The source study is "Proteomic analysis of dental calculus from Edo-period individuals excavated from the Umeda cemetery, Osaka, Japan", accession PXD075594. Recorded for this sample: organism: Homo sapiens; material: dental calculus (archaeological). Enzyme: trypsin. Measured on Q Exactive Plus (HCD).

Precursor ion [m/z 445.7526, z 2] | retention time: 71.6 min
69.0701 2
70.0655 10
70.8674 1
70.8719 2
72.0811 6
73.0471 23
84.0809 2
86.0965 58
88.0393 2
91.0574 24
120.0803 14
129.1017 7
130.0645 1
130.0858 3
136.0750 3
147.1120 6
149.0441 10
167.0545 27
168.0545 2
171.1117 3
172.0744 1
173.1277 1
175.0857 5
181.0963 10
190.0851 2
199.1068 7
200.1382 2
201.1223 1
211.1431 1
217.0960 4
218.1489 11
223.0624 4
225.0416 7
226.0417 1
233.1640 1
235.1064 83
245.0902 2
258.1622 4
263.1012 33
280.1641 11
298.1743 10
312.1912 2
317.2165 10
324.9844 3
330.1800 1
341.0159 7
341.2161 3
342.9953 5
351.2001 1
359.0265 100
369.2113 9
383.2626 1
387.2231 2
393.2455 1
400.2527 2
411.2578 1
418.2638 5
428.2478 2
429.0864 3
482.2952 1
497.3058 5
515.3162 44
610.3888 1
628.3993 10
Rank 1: DFIPTVAK
P(correct): 0.99
Mass error: -0.3 ppm
Bond coverage: 6 of 7
Measured neutral mass: 889.491 Da
Assigned peaks:
- immonium P, 70.0655
- immonium V, 72.0811
- immonium K-NH3, 84.0809
- immonium L/I, 86.0965
- a1, 88.0393
- immonium F, 120.0803
- y1-H2O, 129.1017
- y1-NH3, 130.0858
- y1, 147.1120
- internal-VA, 171.1117
- internal-PT-H2O, 181.0963
- internal-PT, 199.1068
- y2-H2O, 200.1382
- y2-NH3, 201.1223
- internal-IP, 211.1431
- y2, 218.1489
- a2, 235.1064
- b2-H2O, 245.0902
- y5++, 258.1622
- b2, 263.1012
- internal-PTV-H2O, 280.1641
- internal-PTV, 298.1743
- internal-IPT, 312.1912
- y3, 317.2165
- internal-PTVA, 369.2113
- y4-H2O, 400.2527
- internal-IPTV, 411.2578
- y4, 418.2638
- y5-H2O, 497.3058
- y5, 515.3162
- y6-H2O, 610.3888
- y6, 628.3993